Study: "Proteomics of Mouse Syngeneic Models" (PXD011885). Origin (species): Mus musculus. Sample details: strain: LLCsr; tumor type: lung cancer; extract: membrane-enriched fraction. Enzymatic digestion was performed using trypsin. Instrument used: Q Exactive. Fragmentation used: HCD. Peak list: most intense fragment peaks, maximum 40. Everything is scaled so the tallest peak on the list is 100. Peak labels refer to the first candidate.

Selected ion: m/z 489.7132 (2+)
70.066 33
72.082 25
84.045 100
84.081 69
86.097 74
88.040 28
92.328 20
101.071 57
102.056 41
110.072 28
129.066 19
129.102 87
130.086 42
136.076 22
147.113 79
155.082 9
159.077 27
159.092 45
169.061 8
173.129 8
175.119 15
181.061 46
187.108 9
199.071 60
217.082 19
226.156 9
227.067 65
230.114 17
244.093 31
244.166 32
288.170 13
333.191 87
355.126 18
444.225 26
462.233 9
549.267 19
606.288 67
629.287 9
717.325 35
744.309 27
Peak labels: y1 at 147.113; y2 at 333.191; y3 at 462.233; y4 at 549.267; y5 at 606.288; y1-H2O at 129.102; y1-NH3 at 130.086; y3-H2O at 444.225; y6-NH3 at 717.325; b2-H2O at 227.067; b3-H2O at 355.126; a1 at 102.056; a2 at 217.082; immonium E-H2O at 84.045; immonium K-NH3 at 84.081; immonium D at 88.040; immonium Q at 101.071; immonium W at 159.092
Peptide call: EDQGSEWK - 99%
Chemical formula: C41H59N11O17
Monoisotopic mass: 977.4090 Da
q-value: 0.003
Protein match: Neuropilin-2 (Nrp2, O35375)